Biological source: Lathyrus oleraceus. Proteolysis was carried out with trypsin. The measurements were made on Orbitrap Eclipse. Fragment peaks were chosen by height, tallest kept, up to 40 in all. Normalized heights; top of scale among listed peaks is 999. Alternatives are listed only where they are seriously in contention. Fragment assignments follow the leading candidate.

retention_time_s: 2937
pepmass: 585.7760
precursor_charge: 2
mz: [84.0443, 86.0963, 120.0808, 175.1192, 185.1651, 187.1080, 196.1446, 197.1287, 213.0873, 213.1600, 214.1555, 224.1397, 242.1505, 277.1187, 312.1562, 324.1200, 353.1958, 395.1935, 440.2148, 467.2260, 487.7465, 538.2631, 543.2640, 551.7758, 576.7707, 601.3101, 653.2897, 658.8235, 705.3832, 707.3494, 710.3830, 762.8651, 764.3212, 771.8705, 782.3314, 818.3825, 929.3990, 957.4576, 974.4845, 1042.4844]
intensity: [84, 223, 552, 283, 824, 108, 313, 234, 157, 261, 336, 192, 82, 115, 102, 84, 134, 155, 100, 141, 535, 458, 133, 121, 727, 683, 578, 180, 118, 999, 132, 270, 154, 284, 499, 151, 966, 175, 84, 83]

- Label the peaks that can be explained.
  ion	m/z
y1+	175.1192
y3+	467.2260
y4+	538.2631
y5+	653.2897
y6+	782.3314
y7+	929.3990
y8+	1042.4844
b2+	242.1505
y6-H2O+	764.3212
b2-H2O+	224.1397
a2+	214.1555
parent-H2O++	576.7707
internal FE	277.1187
E-H2O immonium	84.0443
L/I immonium	86.0963
F immonium	120.0808

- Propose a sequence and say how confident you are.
  QLFEDAYER
Confidence: secure, 99%

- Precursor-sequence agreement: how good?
  The m/z should be 585.7749 in theory, so the error is +1.8 ppm.